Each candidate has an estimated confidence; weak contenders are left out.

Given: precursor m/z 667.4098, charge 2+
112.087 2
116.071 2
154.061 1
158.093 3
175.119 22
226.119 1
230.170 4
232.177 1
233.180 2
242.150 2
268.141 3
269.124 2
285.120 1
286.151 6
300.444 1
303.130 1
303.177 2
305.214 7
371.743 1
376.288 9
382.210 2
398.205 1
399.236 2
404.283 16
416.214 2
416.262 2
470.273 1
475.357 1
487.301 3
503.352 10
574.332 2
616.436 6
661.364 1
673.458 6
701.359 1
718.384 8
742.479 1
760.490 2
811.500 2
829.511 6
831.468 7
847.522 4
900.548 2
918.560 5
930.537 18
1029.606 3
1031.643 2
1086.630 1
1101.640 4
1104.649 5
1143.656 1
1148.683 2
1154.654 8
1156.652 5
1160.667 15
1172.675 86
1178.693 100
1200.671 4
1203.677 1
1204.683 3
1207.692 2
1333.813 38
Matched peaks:
1333.813 → parent
175.119 → y(1)
930.537 → y(9)
404.283 → b(1)
503.352 → b(2)
376.288 → a(1)
718.384 → y(7)
831.468 → y(8)
305.214 → cleaved tag
286.151 → y(2)-17
829.511 → b(6)-18
673.458 → b(4)
616.436 → b(3)
918.560 → b(7)
847.522 → b(6)
158.093 → y(1)-17
487.301 → y(4)
303.177 → y(2)
112.087 → imm R-17
900.548 → b(7)-18
399.236 → y(3)-17
1031.643 → b(8)
574.332 → y(5)
760.490 → b(5)
416.262 → y(3)
661.364 → y(6)
303.130 → internal GSSA
742.479 → b(5)-18
701.359 → y(7)-17
475.357 → a(2)
470.273 → y(4)-17
What it could be:
1. (+304.21)-VVLGSSALQR	99%
Calculated mass: 1332.8050 Da
Mass error: +0.0 ppm
Bonds covered: 9 of 9
Organism: Homo sapiens
Stretches of unproven order: none

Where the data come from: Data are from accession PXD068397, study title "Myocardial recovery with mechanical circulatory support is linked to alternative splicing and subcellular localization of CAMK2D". The sample derives from Homo sapiens. Protease for the digest: trypsin. MS instrument: Q Exactive HF-X. Fragments with a clear isotope pattern were recalculated as singly charged ions.